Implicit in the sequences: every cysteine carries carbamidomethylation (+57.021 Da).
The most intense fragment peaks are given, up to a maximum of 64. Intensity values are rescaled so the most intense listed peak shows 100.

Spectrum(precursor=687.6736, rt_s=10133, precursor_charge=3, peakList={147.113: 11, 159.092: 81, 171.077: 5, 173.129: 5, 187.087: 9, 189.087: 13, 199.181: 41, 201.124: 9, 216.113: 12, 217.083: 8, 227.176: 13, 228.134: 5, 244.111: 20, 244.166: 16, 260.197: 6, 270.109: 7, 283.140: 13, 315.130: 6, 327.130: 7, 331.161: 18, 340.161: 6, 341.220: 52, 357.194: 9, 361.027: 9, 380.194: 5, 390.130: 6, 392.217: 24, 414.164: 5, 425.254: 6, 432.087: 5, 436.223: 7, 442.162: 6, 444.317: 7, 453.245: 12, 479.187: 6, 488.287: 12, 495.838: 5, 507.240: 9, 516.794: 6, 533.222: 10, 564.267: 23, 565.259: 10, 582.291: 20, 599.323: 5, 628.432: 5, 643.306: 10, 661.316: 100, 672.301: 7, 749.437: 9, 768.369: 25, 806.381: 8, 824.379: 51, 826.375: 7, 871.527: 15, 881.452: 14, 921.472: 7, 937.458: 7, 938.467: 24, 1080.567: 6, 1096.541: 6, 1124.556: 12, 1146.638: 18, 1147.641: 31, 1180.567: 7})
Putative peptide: PGQGLEWIGWIYPGDGSTK
ID confidence: 0.99
Not ruled out: none close
Mods: none
Calculated monoisotopic mass: 2060.0003 Da
Share of listed intensity explained: 58%
Bond coverage: 14 of 18
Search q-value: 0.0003
Stretches of unproven order: P1-Q3, G16-T18
Matched peaks: y1 (147.113); y3-H2O++ (159.092); int(ST-H2O) (171.077); int(ST) (189.087); int(PGD) (270.109); b3 (283.140); int(PGDG) (327.130); y7++ (331.161); b4 (340.161); int(WIG) (357.194); y4 (392.217); int(PGDGS) (414.164); a5 (425.254); b5-NH3 (436.223); b5 (453.245); y5 (507.240); y6 (564.267); b6-NH3 (565.259); b6 (582.291); y7-H2O (643.306); y7 (661.316); b7 (768.369); y8-H2O (806.381); y8 (824.379); b8 (881.452); y9 (937.458); b9 (938.467); b10 (1124.556); y11 (1180.567)

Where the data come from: Digestion: trypsin. Instrument: Q Exactive HF; fragmentation: HCD.